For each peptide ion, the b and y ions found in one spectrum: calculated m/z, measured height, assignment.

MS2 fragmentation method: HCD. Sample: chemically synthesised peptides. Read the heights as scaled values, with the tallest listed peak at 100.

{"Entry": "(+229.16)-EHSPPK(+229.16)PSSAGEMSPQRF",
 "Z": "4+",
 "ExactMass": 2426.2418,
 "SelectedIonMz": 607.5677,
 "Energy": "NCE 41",
 "msms": [[166.086, 4.0, "y1+"], [248.639, 31.0, "b2++"], [274.153, 27.0, "y4++"], [292.156, 27.0, "b3++"], [322.187, 12.0, "y2+"], [340.682, 12.0, "b4++"], [359.213, 52.0, "b1+"], [378.894, 12.0, "b6+++"], [440.255, 4.0, "b8+++"], [450.246, 17.0, "y3+"], [469.266, 6.0, "b9+++"], [496.272, 61.0, "b2+"], [511.952, 6.0, "b11+++"], [547.299, 100.0, "y4+"], [554.967, 6.0, "b12+++"], [567.837, 94.0, "b6++"], [583.304, 80.0, "b3+"], [615.656, 13.0, "y15+++"], [634.331, 69.0, "y5+"], [659.880, 6.0, "b8++"], [703.396, 6.0, "b9++"], [738.914, 11.0, "b10++"], [765.371, 48.0, "y6+"], [767.425, 20.0, "b11++"], [825.927, 11.0, "y13++"], [831.946, 32.0, "b12++"], [874.454, 19.0, "y14++"], [894.414, 7.0, "y7+"], [922.980, 8.0, "y15++"], [951.435, 29.0, "y8+"], [1022.472, 7.0, "y9+"], [1109.504, 7.0, "y10+"], [1196.536, 7.0, "y11+"], [1293.589, 15.0, "y12+"]]}

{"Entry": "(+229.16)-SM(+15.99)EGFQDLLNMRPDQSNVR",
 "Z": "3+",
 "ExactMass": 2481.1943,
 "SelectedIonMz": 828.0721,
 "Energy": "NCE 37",
 "msms": [[175.119, 57.4, "y1+"], [274.187, 7.4, "y2+"], [317.202, 22.2, "b1+"], [388.230, 5.6, "y3+"], [408.204, 5.6, "y7++"], [464.238, 1.9, "b2+"], [475.262, 11.1, "y4+"], [486.254, 9.3, "y8++"], [551.775, 1.9, "y9++"], [593.280, 1.9, "b3+"], [603.321, 100.0, "y5+"], [608.796, 1.9, "y10++"], [650.302, 5.6, "b4+"], [665.338, 1.9, "y11++"], [718.348, 5.6, "y6+"], [721.880, 46.3, "y12++"], [779.394, 3.7, "y13++"], [797.370, 9.3, "b5+"], [815.401, 61.1, "y7+"], [834.408, 1.9, "b12++"], [843.423, 1.9, "y14++"], [916.957, 1.9, "y15++"], [940.448, 5.6, "b14++"], [945.468, 9.3, "y16++"], [1009.989, 3.7, "y17++"], [1040.456, 5.6, "b7+"], [1105.014, 1.9, "b17++"], [1153.540, 5.6, "b8+"], [1154.549, 3.7, "b18++"]]}

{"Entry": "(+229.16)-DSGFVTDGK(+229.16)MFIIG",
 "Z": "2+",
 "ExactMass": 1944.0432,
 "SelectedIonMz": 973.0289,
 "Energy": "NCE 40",
 "msms": [[189.123, 5.0, "y2+"], [345.197, 91.0, "b1+"], [432.229, 31.0, "b2+"], [489.251, 51.0, "b3+"], [636.319, 93.0, "b4+"], [683.374, 100.0, "b9++"], [735.387, 64.0, "b5+"], [748.895, 71.0, "b10++"], [800.934, 3.0, "y13++"], [822.429, 46.0, "b11++"], [836.435, 13.0, "b6+"], [878.971, 10.0, "b12++"], [935.513, 3.0, "b13++"], [937.574, 3.0, "y6+"], [951.462, 72.0, "b7+"], [994.596, 19.0, "y7+"], [1008.484, 11.0, "b8+"], [1109.623, 3.0, "y8+"], [1210.670, 7.0, "y9+"], [1365.741, 2.0, "b9+"]]}